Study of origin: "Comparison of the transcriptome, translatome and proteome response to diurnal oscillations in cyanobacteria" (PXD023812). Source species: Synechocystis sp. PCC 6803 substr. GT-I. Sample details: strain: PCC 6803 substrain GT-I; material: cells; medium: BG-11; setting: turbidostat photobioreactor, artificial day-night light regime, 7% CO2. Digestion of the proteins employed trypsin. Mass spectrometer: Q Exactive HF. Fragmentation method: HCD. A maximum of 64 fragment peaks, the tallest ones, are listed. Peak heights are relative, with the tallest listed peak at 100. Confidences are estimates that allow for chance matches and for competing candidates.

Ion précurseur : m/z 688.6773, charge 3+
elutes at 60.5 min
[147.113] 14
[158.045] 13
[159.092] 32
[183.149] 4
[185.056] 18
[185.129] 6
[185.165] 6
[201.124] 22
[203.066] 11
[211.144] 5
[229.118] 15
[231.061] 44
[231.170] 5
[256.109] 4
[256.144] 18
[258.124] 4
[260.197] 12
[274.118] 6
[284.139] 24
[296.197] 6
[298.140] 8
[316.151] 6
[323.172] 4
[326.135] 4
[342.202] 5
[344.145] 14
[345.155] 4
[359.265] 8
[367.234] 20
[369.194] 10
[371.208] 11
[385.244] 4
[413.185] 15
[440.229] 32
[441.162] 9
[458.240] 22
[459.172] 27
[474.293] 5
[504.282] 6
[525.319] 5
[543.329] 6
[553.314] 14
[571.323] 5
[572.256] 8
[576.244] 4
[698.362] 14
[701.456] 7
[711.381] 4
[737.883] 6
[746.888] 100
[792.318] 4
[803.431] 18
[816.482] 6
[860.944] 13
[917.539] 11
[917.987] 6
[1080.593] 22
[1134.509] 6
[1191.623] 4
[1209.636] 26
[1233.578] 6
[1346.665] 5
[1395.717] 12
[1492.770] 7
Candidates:
1. N[Deamidated]DLDLPWEYTDKVDVLK | 98%
Mods: deamidation on N1
Molecular formula: C94H142N20O32
Precursor mass error: +0.1 ppm
Explained intensity: 69%
Backbone bonds with an ion: 14 of 16
Protein's organism: Synechocystis sp.
Matched peaks: y(12)(2+) 746.888, b(2) 231.061, W immonium 159.092, b(4) 459.172, y(10) 1209.636, internal-PW 284.139, y(9) 1080.593, internal-DL-CO 201.124, y(13)(2+) 803.431, internal-PW-CO 256.144, internal-PWE 413.185, internal-DL 229.118, b(3) 344.145, y(1) 147.113, y(11)(2+) 698.362, y(14)(2+) 860.944, y(11) 1395.717, y(2) 260.197, y(8) 917.539, a(2) 203.066, b(4)-H2O 441.162, y(3) 359.265, b(5) 572.256, y(12) 1492.770, y(6) 701.456, y(12)-H2O(2+) 737.883, a(3) 316.151, y(7) 816.482, internal-LDL 342.202, y(4) 474.293, internal-LP 211.144, internal-PWEYTD 792.318, b(3)-H2O 326.135, internal-LP-CO 183.149, y(10)-H2O 1191.623, internal-PWEY 576.244